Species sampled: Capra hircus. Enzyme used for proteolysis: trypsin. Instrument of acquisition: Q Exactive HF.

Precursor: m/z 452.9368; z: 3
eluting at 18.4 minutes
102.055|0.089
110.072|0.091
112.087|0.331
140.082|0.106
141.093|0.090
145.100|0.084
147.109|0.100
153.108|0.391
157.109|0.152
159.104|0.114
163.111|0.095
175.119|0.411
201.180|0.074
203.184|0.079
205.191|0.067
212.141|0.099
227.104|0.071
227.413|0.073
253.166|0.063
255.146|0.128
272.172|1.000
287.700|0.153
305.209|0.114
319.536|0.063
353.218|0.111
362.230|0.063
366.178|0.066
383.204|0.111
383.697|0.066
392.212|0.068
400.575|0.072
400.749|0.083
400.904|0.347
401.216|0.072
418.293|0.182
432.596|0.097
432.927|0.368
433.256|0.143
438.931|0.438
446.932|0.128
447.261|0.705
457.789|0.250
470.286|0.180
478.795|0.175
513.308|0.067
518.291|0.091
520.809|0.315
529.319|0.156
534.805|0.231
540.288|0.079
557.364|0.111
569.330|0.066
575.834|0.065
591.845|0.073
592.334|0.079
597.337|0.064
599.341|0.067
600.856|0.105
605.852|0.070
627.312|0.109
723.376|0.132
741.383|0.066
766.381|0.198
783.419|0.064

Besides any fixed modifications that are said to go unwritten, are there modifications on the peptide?
Yes, the peptide has an iTRAQ 8-plex tag on the N-terminus.

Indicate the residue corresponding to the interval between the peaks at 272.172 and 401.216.
The spacing comes out at 129.044. That corresponds to glutamate (E), residue mass 129.043.

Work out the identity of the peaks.
y1 +R 175.119; y2 +P 272.172; y3 +E 401.216; y6 +PER 783.419; y6++ 392.212; b1 +[iTRAQ8plex]-L 418.293; b2++ +R 287.700; b4++ +PE 400.749; b5++ +R 478.795; b7++ +EP 591.845; y1-H2O 157.109; y2-NH3 255.146; y3-H2O 383.204; y4-NH3 540.288; y6-NH3 766.381; y6-NH3++ 383.697; b2-NH3 557.364; b5-NH3++ 470.286; b6-NH3++ 534.805; precursor-H2O+++ 446.932; precursor-NH3+++ 447.261; PE internal 227.104; imm(E) 102.055; imm(R-NH3) 112.087

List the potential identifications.
* [iTRAQ8plex]-LRPEREPR (confidence 0.99)

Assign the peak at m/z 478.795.
It is b5++ at m/z 478.795: the first 5 residues (LRPER), charge 2+.

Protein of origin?
Transcription intermediary factor 1-beta (TRIM28, A0A452ECK7), residues 75 to 82 (not unique: other genes encoding it, 2).

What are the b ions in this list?
b1, b2, b4, b5 and b7.